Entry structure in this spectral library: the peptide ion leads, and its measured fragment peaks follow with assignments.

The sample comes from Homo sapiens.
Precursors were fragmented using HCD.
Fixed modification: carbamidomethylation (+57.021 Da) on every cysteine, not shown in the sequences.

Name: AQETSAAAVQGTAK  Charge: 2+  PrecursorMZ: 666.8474
{147.114, 0.04}[y1] {155.083, 0.03}
{166.051, 0.09} {167.057, 0.09}
{172.109, 0.05}[a2] {183.078, 0.48}[b2-NH3]
{200.087, 0.04} {200.105, 0.94}[b2]
{213.089, 0.03} {218.152, 0.04}[y2]
{225.045, 0.04} {230.116, 0.03}[int(SAA)]
{239.097, 0.13} {242.115, 0.03}
{258.112, 0.04}[int(QE)] {285.012, 0.03}
{299.064, 0.11} {300.121, 0.03}
{312.122, 0.09}[b3-NH3] {329.149, 0.27}[b3]
{341.022, 0.04} {341.148, 0.04}
{342.134, 0.04} {353.148, 0.03}
{355.073, 0.30} {358.212, 0.03}[y4-H2O]
{359.031, 1.00} {376.221, 0.21}[y4]
{395.158, 0.03} {407.788, 0.05}
{411.153, 0.04} {412.187, 0.03}[b4-H2O]
{413.170, 0.04}[b4-NH3] {424.188, 0.03}
{429.092, 0.27} {430.197, 0.09}[b4]
{442.195, 0.04} {464.183, 0.08}
{481.207, 0.03} {482.193, 0.04}
{486.270, 0.03}[y5-H2O] {487.255, 0.17}[y5-NH3]
{504.282, 0.35}[y5] {570.263, 0.03}[b6-H2O]
{588.267, 0.04}[b6] {590.901, 0.03}
{603.352, 0.35}[y6] {613.316, 0.04}
{622.320, 0.09}[y13-H2O++] {649.329, 0.03}
{657.841, 0.04}[precursor-H2O++] {659.306, 0.03}[b7]
{674.389, 0.45}[y7] {727.417, 0.04}[y8-H2O]
{745.427, 0.77}[y8] {816.465, 0.56}[y9]
{886.490, 0.03} {903.496, 0.65}[y10]
{986.534, 0.04}[y11-H2O] {1004.548, 0.78}[y11]
{1115.585, 0.12}[y12-H2O] {1133.588, 0.94}[y12]
{1135.567, 0.03} {1244.630, 0.03}[y13-NH3]
ID confidence: 99%

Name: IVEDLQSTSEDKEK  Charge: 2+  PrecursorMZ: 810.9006
{100.076, 1.00} {100.113, 0.26}
{118.087, 0.15} {126.092, 0.09}
{129.102, 0.10}[y1-H2O] {144.102, 0.68}
{147.113, 0.11}[y1] {175.119, 0.06}
{185.165, 0.85}[a2] {186.087, 0.05}
{201.123, 0.10}[int(VE-CO)] {213.160, 0.61}[b2]
{229.118, 0.08}[int(VE)] {242.150, 0.05}[int(LQ)]
{245.076, 0.08}[int(ED)] {258.145, 0.05}[y2-H2O]
{276.156, 0.07}[y2] {303.177, 0.04}
{327.096, 0.05} {328.187, 0.05}
{342.203, 0.09}[b3] {344.145, 0.14}[int(VED)]
{355.091, 0.06} {358.160, 0.06}[int(EDL)]
{392.190, 0.12} {404.249, 0.12}[y3]
{440.237, 0.13} {441.727, 0.10}
{457.230, 0.31}[b4] {498.267, 0.17}
{519.278, 0.07}[y4] {542.319, 0.07}[a5]
{555.265, 0.09} {570.315, 0.09}[b5]
{640.304, 0.06}[y11++] {695.821, 0.07}[y12-H2O++]
{704.824, 0.20}[y12++] {735.351, 0.10}[y6]
{754.359, 0.14}[y13++] {774.767, 0.05}
{783.373, 0.17} {802.393, 0.07}[precursor-NH3++]
{836.402, 0.15}[y7] {923.432, 0.48}[y8]
{995.532, 0.08} {1033.475, 0.05}[y9-H2O]
{1034.466, 0.15}[y9-NH3] {1051.490, 0.30}[y9]
{1087.298, 0.09} {1098.273, 0.06}
{1115.297, 0.23} {1117.297, 0.13}
{1126.267, 0.05} {1143.293, 0.13}
{1164.575, 0.17}[y10] {1182.193, 0.04}
{1183.197, 0.16} {1277.346, 0.08}
{1279.343, 0.05} {1279.603, 0.14}[y11]
{1305.344, 0.14} {1390.631, 0.06}[y12-H2O]
{1391.626, 0.07}[y12-NH3] {1408.643, 0.30}[y12]
ID confidence: 99%

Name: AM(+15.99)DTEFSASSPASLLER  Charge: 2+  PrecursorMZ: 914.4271
{138.055, 0.41} {175.119, 0.10}[y1]
{202.053, 0.11} {216.377, 0.04}
{217.082, 0.06}[int(DT)] {219.079, 0.24}[b2]
{263.071, 0.06}[int(M(+15.99)D)] {284.007, 0.08}
{304.161, 0.07}[y2] {334.106, 0.20}[b3]
{335.105, 0.05} {378.166, 0.06}[int(TEF)]
{417.145, 0.06}[b4-H2O] {417.245, 0.11}[y3]
{435.153, 0.26}[b4] {496.990, 0.13}
{509.990, 0.35} {530.325, 0.08}[y4]
{546.185, 0.25}[b5-H2O] {558.573, 0.06}
{564.196, 0.21}[b5] {617.360, 0.08}[y5]
{649.931, 0.07} {777.388, 0.24}
{785.448, 0.94}[y7] {851.315, 0.06}[b8-H2O]
{869.001, 0.06} {872.481, 0.53}[y8]
{890.457, 0.09} {905.396, 0.09}
{905.912, 0.06}[precursor-NH3++] {917.199, 0.07}
{959.515, 0.97}[y9] {1030.558, 0.74}[y10]
{1031.544, 0.34} {1117.585, 1.00}[y11]
{1119.582, 0.12} {1264.649, 0.78}[y12]
{1316.240, 0.07} {1393.689, 0.21}[y13]
{1394.696, 0.24}[y13 13C] {1609.766, 0.26}[y15]
ID confidence: 99%